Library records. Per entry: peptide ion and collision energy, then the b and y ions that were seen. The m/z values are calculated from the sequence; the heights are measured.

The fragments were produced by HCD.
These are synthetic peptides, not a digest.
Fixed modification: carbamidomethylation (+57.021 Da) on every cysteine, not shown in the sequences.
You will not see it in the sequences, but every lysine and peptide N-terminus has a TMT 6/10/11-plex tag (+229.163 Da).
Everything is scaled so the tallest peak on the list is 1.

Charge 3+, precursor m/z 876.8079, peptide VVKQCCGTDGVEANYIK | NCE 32
329.24;0.26 = b1+
376.28;1.00 = y1+
393.29;0.10 = b3++
428.31;0.14 = b2+
457.32;0.08 = b4++
489.36;0.30 = y2+
537.33;0.07 = b5++
617.35;0.08 = b6++
645.86;0.07 = b7++
652.42;0.19 = y3+
696.38;0.15 = b8++
753.89;0.86 = b9++
766.47;0.24 = y4+
782.40;0.40 = b10++
785.56;0.09 = b3+
831.94;0.16 = b11++
837.50;0.31 = y5+
896.46;0.32 = b12++
931.98;0.16 = b13++
966.55;0.31 = y6+
989.00;0.24 = b14++
1070.53;0.18 = b15++
1101.06;0.07 = y15++
1122.64;0.36 = y8+
1150.59;0.07 = y16++
1237.66;0.33 = y9+
1506.78;0.09 = b9+

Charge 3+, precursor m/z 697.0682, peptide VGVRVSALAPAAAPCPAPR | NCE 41
175.12;0.22 = y1+
220.63;0.03 = y4++
272.17;0.30 = y2+
300.65;0.03 = y5++
321.22;0.25 = b4++
329.24;0.14 = b1+
343.21;0.04 = y3+
349.18;0.09 = y6++
386.26;0.09 = b2+
414.27;0.13 = b6++
440.26;0.68 = y4+
449.79;0.35 = b7++
485.33;0.22 = b3+
506.33;0.65 = b8++
541.85;0.78 = b9++
590.37;0.43 = b10++
600.29;0.18 = y5+
625.89;0.91 = b11++
641.43;0.03 = b4+
661.41;0.84 = b12++
696.93;0.53 = b13++
697.35;1.00 = y6+
768.38;0.33 = y7+
825.47;0.04 = b15++
827.53;0.05 = b6+
839.42;0.48 = y8+
880.98;0.09 = y18++
898.57;0.16 = b7+
910.46;0.40 = y9+
1007.51;0.88 = y10+
1011.65;0.16 = b8+
1078.55;0.20 = y11+
1082.69;0.26 = b9+
1191.63;0.06 = y12+
1250.78;0.04 = b11+
1262.67;0.06 = y13+
1349.70;0.06 = y14+
1392.85;0.03 = b13+
1448.77;0.06 = y15+

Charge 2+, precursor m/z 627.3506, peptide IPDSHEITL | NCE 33
233.15;0.05 = y2+
343.25;0.06 = b1+
390.22;0.33 = b5++
454.74;1.00 = b6++
511.28;0.17 = b7++
555.33;0.13 = b3+
561.80;0.06 = b8++
642.37;0.10 = b4+
779.42;0.04 = b5+
908.47;0.03 = b6+

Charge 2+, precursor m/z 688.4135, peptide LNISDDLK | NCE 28
343.25;0.37 = b1+
376.28;0.27 = y1+
457.30;0.29 = b2+
489.36;1.00 = y2+
570.38;0.23 = b3+
604.39;0.51 = y3+
657.41;0.09 = b4+
719.41;0.10 = y4+
772.44;0.40 = b5+
806.45;0.33 = y5+
887.47;0.74 = b6+
919.53;0.15 = y6+
1000.55;0.08 = b7+
1033.57;0.34 = y7+

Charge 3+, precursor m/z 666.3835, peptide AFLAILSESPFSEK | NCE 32
301.21;0.01 = b1+
370.21;0.02 = y4++
376.28;0.23 = y1+
418.74;0.55 = y5++
448.28;0.04 = b2+
462.26;0.14 = y6++
505.32;0.22 = y2+
561.36;0.10 = b3+
592.35;0.55 = y3+
632.40;0.72 = b4+
739.42;0.27 = y4+
745.48;0.99 = b5+
836.47;1.00 = y5+
858.57;0.37 = b6+
923.50;0.25 = y6+
945.60;0.10 = b7+
1052.55;0.07 = y7+
1074.64;0.10 = b8+
1139.58;0.11 = y8+
1161.67;0.18 = b9+
1252.66;0.02 = y9+

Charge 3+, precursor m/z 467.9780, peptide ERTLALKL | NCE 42
132.10;0.10 = y1+
258.16;0.39 = b2++
308.68;0.20 = b3++
359.21;0.23 = b1+
365.23;0.10 = b4++
400.75;0.23 = b5++
457.29;0.15 = b6++
489.36;1.00 = y2+
515.31;0.05 = b2+
522.36;0.09 = y7++
602.44;0.39 = y3+
616.36;0.03 = b3+
673.48;0.34 = y4+
729.45;0.07 = b4+
786.57;0.08 = y5+
800.48;0.14 = b5+
887.61;0.07 = y6+
913.57;0.14 = b6+

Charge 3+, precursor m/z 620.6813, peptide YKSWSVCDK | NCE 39
326.17;0.05 = y3++
375.75;0.15 = b2++
376.28;1.00 = y1+
393.23;0.20 = b1+
419.27;0.29 = b3++
491.30;0.23 = y2+
512.31;0.31 = b4++
555.82;0.52 = b5++
605.36;0.15 = b6++
651.33;0.49 = y3+
685.37;0.07 = b7++
734.41;0.11 = y8++
742.88;0.30 = b8++
750.40;0.14 = y4+
837.43;0.28 = y5+
1023.51;0.07 = y6+
1110.55;0.09 = y7+
1209.70;0.02 = b6+

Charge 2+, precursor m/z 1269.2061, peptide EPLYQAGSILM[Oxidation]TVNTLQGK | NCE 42
359.21;1.00 = b1+
376.28;0.26 = y1+
433.30;0.50 = y2+
456.27;0.30 = b2+
561.36;0.32 = y3+
569.35;0.41 = b3+
674.44;0.15 = y4+
732.41;0.23 = b4+
775.49;0.11 = y5+
860.47;0.21 = b5+
889.53;0.14 = y6+
931.51;0.08 = b6+
988.60;0.12 = y7+
1075.56;0.09 = b8+
1089.65;0.05 = y8+
1188.65;0.02 = b9+

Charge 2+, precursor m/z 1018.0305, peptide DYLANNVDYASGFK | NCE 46
345.20;1.00 = b1+
376.28;0.18 = y1+
508.26;0.45 = b2+
523.34;0.05 = y2+
580.37;0.06 = y3+
621.34;0.21 = b3+
667.40;0.06 = y4+
692.38;0.10 = b4+
738.43;0.03 = y5+
806.42;0.06 = b5+
901.50;0.02 = y6+
920.47;0.03 = b6+
1016.53;0.01 = y7+
1134.56;0.02 = b8+

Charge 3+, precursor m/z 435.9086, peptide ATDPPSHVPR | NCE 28
175.12;0.02 = y1+
254.65;0.03 = y4++
272.17;0.02 = y2+
298.17;0.02 = y5++
346.70;0.13 = y6++
371.24;0.02 = y3+
395.22;1.00 = y7++
508.30;0.03 = y4+
517.28;0.64 = b3+
595.33;0.06 = y5+
614.33;0.02 = b4+
692.38;0.07 = y6+

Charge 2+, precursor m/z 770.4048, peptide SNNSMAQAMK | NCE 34
317.20;0.33 = b1+
376.28;1.00 = y1+
431.25;0.17 = b2+
507.32;0.43 = y2+
545.29;0.16 = b3+
578.35;0.48 = y3+
632.32;0.23 = b4+
706.41;0.25 = y4+
763.36;0.48 = b5+
777.45;0.38 = y5+
834.40;0.36 = b6+
908.49;0.17 = y6+
962.46;0.35 = b7+
995.52;0.20 = y7+
1033.49;0.36 = b8+
1164.53;0.24 = b9+
1223.61;0.09 = y9+

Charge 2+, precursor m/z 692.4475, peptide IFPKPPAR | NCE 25
175.12;0.17 = y1+
343.21;0.03 = y3+
343.25;0.78 = b1+
440.26;0.19 = y4+
447.79;0.09 = y6++
490.32;0.64 = b2+
521.32;0.21 = y7++
894.57;0.77 = y6+
944.63;0.15 = b4+
1041.64;1.00 = y7+
1209.78;0.15 = b7+

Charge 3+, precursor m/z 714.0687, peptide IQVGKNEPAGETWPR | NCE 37
175.12;0.22 = y1+
272.17;0.34 = y2+
343.25;0.53 = b1+
457.23;0.03 = y8++
458.25;0.13 = y3+
471.31;0.56 = b2+
492.83;0.17 = b5++
549.86;0.23 = b6++
559.30;0.46 = y4+
570.38;0.17 = b3+
614.38;0.73 = b7++
627.40;0.08 = b4+
662.90;0.07 = b8++
688.34;0.03 = y5+
698.42;0.18 = b9++
726.93;0.22 = b10++
745.36;0.13 = y6+
757.40;0.09 = y11++
785.91;0.27 = y12++
791.45;0.56 = b11++
816.40;0.10 = y7+
835.45;0.24 = y13++
841.98;0.41 = b12++
899.48;0.42 = y14++
913.45;1.00 = y8+
935.02;0.07 = b13++
1098.70;0.02 = b6+
1156.54;0.18 = y10+
1227.75;0.04 = b7+
1513.80;0.04 = y11+
1570.82;0.06 = y12+
1669.89;0.03 = y13+